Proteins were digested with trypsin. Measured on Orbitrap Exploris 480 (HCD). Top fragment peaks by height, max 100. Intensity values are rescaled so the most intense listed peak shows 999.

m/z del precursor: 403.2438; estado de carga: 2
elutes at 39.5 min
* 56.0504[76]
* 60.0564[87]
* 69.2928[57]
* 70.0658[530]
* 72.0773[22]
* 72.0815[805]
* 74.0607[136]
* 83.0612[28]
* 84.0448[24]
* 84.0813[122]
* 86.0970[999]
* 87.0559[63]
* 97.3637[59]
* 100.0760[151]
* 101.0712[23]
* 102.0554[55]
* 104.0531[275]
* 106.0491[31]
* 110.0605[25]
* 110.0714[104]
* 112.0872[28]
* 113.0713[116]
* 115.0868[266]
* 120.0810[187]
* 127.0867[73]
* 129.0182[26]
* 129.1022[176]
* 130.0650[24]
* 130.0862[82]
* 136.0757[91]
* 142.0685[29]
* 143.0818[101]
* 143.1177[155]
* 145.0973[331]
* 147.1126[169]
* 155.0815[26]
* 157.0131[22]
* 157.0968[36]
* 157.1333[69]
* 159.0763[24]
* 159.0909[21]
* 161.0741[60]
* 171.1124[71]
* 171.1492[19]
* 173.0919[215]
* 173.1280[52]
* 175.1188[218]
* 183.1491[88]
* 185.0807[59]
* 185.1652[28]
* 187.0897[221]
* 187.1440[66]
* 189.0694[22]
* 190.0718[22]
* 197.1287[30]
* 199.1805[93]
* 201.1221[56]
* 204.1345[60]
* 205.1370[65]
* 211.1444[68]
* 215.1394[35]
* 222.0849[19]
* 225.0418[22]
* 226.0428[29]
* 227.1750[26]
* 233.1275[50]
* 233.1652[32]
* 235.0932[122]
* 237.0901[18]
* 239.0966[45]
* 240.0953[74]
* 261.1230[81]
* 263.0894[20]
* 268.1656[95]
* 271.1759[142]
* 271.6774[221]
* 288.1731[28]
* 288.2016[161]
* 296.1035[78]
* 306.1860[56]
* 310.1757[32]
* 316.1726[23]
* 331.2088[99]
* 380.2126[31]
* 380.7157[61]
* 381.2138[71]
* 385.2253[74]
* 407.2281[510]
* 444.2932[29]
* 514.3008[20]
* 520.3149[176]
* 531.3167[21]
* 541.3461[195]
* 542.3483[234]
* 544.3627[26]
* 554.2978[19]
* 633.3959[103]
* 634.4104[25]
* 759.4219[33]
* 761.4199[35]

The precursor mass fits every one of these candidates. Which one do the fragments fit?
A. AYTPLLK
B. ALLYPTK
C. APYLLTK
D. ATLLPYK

Option D.

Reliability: 99%
Peaks accounted for:
70.0658  immonium P
74.0607  immonium T
84.0813  immonium K-NH3
86.0970  immonium L/I
129.1022  y1-H2O+
130.0862  y1-NH3+
136.0757  immonium Y
145.0973  a2+
147.1126  y1+
155.0815  b2-H2O+
173.0919  b2+
268.1656  b3-H2O+
310.1757  y2+
407.2281  y3+
520.3149  y4+
633.3959  y5+